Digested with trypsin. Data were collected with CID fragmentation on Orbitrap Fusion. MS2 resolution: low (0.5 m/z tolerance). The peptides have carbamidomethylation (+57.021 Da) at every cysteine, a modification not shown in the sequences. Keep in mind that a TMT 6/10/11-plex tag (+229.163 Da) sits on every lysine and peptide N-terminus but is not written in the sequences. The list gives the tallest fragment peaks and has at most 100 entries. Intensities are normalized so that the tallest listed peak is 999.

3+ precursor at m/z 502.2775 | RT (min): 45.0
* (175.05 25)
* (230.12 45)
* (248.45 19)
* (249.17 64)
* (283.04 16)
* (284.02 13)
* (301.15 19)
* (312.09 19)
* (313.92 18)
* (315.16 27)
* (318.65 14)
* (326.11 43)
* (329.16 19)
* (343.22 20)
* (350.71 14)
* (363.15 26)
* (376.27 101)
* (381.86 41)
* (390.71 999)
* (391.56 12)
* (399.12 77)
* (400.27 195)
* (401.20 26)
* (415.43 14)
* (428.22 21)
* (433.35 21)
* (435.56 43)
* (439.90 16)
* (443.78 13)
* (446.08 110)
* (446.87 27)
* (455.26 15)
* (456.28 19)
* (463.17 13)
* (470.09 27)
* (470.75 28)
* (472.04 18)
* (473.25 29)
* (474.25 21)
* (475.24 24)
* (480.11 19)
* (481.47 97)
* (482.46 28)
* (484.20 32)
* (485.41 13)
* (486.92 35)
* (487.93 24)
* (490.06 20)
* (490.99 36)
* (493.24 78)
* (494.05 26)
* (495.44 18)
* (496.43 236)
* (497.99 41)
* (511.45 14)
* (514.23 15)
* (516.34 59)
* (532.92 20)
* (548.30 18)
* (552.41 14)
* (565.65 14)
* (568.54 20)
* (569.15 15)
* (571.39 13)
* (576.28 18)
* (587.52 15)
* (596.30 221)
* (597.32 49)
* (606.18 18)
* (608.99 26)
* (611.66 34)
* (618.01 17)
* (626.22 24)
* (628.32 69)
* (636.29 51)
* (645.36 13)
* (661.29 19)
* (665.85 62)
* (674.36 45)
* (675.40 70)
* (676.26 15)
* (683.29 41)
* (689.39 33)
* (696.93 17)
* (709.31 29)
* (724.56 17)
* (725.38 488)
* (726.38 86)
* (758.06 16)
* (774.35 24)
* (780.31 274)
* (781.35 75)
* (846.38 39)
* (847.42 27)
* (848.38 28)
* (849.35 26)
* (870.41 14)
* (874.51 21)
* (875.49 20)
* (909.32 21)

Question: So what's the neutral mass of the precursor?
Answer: Result 1503.811 Da; calc: (m/z − 1.00728) × 3.

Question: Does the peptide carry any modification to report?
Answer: No, nothing to report.

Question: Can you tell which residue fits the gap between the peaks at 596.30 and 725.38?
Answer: With a residue mass of 129.04, glutamate (E) matches the gap of 129.08.

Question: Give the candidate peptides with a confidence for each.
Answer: AVPVEPGQWHR
Est. probability: 99%

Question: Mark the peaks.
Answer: y1 175.05, y4 626.22, y5 683.29, y6 780.31, y6²⁺ 390.71, y7 909.32, b2 400.27, b4 596.30, b5 725.38, y7-H2O²⁺ 446.08, b2 13C 401.20, b5 13C 726.38, y6 13C 781.35

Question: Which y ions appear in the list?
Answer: y1, y4, y5, y6 and y7.

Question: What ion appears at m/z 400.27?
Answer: That peak, m/z 400.27, is b2: the first 2 residues (AV), charge 1+.

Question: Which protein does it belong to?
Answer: Agrin (AGRN, O00468), residues 1446 to 1456.

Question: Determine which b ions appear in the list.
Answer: b2, b4 and b5.